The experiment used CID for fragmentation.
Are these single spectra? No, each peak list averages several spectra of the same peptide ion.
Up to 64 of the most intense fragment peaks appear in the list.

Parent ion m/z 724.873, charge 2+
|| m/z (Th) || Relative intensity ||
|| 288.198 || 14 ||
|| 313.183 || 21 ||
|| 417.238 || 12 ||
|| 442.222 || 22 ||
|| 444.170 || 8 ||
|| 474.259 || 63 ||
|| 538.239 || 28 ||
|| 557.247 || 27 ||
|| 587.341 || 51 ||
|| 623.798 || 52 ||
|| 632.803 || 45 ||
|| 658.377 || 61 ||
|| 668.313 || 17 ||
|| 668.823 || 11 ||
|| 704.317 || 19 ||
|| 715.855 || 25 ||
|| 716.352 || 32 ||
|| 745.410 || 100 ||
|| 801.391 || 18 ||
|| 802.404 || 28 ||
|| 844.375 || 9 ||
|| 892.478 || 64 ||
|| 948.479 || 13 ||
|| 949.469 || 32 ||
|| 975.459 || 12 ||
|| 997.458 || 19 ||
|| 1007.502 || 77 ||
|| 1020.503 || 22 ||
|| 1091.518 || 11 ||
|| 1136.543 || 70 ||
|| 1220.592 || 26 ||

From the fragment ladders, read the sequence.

The neutral mass calculated from the precursor m/z 724.873 and charge 2+ is 1447.731 Da.

y series, reading in from the C-terminus, initial value water plus a proton (19.018):
y2 288.198: +269.180 = tentatively L/I + R, order unknown
y3 417.238: +129.040 = E
y4 474.259: +57.021 = G
y5 587.341: +113.082 = L/I
y6 658.377: +71.036 = A
y7 745.410: +87.033 = S
y8 892.478: +147.068 = F
y9 1007.502: +115.024 = D
y10 1136.543: +129.041 = E
From the final y ion to the full peptide (MH+): 312.20 = possibly R + R

Reading from the N-terminal end, the b series starts at a proton (1.007):
b ion 313.183: +312.176 = an unresolved gap
b ion 442.222: +129.039 = E
b ion 557.247: +115.025 = D
b ion 704.317: +147.070 = F
b ion 975.459: +271.142 = tentatively D + R, order unknown

These steps get as far as [gap 312.176]EDFSALGE[gap 269.180], leaving the gaps open. Read L as L or I.

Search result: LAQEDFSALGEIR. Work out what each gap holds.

312.176: LAQ, 312.180 by calculation
269.180: IR, 269.185 by calculation
Calculated mass 1447.731 Da; observed 1447.731 Da.

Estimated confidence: near certain
What each peak is: 288.20 = y_2, 313.18 = b_3, 417.24 = y_3, 442.22 = b_4, 444.17 = int(AQED), 474.26 = y_4, 557.25 = b_5, 587.34 = y_5, 623.80 = y_11-H2O++, 632.80 = y_11++, 658.38 = y_6, 668.31 = y_12++, 668.82 = y_12++ M+1, 704.32 = b_6, 715.86 = p-H2O++, 716.35 = p-NH3++, 745.41 = y_7, 844.38 = b_8-H2O, 892.48 = y_8, 975.46 = b_9, 1007.50 = y_9, 1136.54 = y_10